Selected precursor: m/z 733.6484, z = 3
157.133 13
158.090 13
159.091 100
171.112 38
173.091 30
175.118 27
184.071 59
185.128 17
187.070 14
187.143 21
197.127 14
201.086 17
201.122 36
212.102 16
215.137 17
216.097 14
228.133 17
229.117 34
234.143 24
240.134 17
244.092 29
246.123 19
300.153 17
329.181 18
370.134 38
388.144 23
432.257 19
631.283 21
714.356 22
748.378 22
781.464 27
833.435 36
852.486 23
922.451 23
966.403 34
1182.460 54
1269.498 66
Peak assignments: y2 (234.143), y5 (631.283), y10 (1182.460), y11 (1269.498), b5 (388.144), y3-H2O 2+ (173.091), b3-H2O (184.071), b5-H2O (370.134), int AD (187.070), int DI-CO (201.122), int SGA (216.097), int DI (229.117), int GAD (244.092), int ADI (300.153), W immonium (159.091)
Hits:
#1 GSGADIVGSWSTDGYDHMESK	high
Theoretical neutral mass: 2197.9222 Da | Error: +0.5 ppm | Share of listed intensity explained: 54% | Bonds covered: 5 of 20

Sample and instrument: organism=Phaeocystis antarctica. The proteins underwent trypsin digestion. Acquired on Q Exactive.